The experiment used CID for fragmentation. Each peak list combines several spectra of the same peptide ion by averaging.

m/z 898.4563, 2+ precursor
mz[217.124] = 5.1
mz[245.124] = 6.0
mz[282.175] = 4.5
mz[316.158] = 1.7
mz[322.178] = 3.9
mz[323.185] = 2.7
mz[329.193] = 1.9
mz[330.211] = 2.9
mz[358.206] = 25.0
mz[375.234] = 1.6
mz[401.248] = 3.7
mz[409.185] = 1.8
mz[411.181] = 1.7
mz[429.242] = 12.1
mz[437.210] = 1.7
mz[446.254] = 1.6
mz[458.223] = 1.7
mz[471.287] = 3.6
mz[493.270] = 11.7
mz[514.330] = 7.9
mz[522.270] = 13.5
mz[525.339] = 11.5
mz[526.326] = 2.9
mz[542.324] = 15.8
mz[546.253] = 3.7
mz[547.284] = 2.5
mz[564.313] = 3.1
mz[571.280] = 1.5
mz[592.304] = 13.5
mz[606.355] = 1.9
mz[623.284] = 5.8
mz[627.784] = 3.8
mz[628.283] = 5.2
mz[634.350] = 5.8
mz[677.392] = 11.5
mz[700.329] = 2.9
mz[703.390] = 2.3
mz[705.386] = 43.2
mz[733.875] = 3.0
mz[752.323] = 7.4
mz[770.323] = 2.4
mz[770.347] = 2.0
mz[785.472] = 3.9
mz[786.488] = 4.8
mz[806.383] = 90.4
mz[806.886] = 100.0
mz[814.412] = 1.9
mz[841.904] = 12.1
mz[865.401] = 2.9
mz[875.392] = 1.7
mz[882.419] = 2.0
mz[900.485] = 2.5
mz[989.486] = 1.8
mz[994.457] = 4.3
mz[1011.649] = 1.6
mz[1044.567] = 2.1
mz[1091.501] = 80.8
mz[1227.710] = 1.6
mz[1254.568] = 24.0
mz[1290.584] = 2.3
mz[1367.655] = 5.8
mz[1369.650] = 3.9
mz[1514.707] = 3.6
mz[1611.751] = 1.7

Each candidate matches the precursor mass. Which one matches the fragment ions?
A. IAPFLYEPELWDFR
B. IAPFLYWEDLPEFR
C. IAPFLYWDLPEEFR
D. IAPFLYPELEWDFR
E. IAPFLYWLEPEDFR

Result: D, IAPFLYPELEWDFR.

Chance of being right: 0.99
What each peak is: int. PF 245.124 | b3 282.175 | int. APF 316.158 | y2 322.178 | int. PFL 358.206 | a4 401.248 | b4 429.242 | y3 437.210 | a5 514.330 | b5 542.324 | y8++ 546.253 | y4 623.284 | y9++ 627.784 | y9++ isotope 628.283 | a6 677.392 | b6 705.386 | y5 752.323 | int. PELEWD 770.323 | y12++ 806.383 | y12++ isotope 806.886 | y13++ 841.904 | y6 865.401 | y7 994.457 | b9 1044.567 | y8 1091.501 | y9 1254.568 | y10 1367.655 | y11 1514.707 | y12 1611.751